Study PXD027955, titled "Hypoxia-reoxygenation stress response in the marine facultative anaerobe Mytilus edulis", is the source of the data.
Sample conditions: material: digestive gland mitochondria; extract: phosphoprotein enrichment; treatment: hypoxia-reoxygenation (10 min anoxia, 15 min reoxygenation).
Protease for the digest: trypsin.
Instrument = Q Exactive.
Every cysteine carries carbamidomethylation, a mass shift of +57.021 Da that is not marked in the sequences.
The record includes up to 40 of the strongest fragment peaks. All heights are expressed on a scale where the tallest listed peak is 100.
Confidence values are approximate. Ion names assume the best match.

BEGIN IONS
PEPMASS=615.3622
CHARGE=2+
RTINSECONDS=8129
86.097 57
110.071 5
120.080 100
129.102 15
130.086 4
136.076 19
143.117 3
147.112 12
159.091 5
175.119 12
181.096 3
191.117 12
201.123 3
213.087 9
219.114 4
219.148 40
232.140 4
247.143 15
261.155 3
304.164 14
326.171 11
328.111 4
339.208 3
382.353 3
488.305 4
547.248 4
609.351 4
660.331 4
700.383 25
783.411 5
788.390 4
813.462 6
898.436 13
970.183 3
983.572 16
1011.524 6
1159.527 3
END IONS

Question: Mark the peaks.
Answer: L/I immonium at 86.097; F immonium at 120.080; y1-H2O at 129.102; y1-NH3 at 130.086; y1 at 147.112; internal-PD at 213.087; a2 at 219.148; b2 at 247.143; b3 at 304.164; internal-LPD at 326.171; y4 at 488.305; y6 at 700.383; y7 at 813.462; y9 at 983.572

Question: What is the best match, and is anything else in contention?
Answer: FVGLLPDLLDK
Estimated probability: 99%
Alternative assignments: nothing close

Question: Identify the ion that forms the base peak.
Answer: m/z 120.080 is F immonium: the immonium ion of phenylalanine.

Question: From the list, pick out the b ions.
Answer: b2 and b3.